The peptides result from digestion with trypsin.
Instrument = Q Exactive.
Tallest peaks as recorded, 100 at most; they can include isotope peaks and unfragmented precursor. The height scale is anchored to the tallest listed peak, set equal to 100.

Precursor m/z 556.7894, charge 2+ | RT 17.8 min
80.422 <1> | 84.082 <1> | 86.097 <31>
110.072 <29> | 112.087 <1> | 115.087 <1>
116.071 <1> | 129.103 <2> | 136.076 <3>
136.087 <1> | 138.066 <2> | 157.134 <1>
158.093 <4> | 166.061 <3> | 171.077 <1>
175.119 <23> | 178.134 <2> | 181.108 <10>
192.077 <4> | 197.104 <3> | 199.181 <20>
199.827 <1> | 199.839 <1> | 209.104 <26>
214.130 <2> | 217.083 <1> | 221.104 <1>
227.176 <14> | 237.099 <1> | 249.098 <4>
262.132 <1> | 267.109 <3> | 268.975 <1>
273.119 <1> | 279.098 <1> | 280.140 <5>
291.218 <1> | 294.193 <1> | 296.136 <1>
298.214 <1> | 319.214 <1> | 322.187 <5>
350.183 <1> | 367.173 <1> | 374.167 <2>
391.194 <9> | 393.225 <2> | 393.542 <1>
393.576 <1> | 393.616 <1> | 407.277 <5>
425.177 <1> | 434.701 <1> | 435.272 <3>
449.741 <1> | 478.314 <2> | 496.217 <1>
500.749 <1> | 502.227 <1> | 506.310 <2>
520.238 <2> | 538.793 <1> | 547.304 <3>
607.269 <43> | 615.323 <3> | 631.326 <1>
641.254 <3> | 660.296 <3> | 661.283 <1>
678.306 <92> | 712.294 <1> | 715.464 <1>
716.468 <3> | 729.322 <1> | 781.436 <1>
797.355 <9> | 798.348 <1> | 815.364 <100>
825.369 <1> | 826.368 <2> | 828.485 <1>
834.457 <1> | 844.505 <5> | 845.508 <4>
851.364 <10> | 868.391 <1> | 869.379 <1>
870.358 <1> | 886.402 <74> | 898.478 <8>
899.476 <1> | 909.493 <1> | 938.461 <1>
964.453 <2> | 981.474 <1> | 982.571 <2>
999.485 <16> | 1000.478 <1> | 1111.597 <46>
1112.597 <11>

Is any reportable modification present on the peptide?
Modifications to report: none.

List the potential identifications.
ILAHASETDR - 99%

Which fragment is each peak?
86.097 imm. L/I | 110.072 imm. H | 112.087 imm. R-NH3 | 158.093 y1-NH3 | 175.119 y1 | 181.108 int AH-CO | 199.181 a2 | 209.104 int AH | 217.083 int SE | 227.176 b2 | 273.119 y2-NH3 | 280.140 int AHA | 296.136 int HAS | 298.214 b3 | 322.187 int LAH | 367.173 int AHAS | 374.167 y3-NH3 | 391.194 y3 | 393.225 int LAHA | 407.277 a4 | 425.177 int HASE | 434.701 y8-H2O²⁺ | 435.272 b4 | 478.314 a5 | 502.227 y4-H2O | 506.310 b5 | 520.238 y4 | 607.269 y5 | 660.296 y6-H2O | 661.283 y6-NH3 | 678.306 y6 | 797.355 y7-H2O | 815.364 y7 | 868.391 y8-H2O | 869.379 y8-NH3 | 886.402 y8 | 938.461 b9 | 981.474 y9-H2O | 999.485 y9

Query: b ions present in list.
b2, b3, b4, b5 and b9.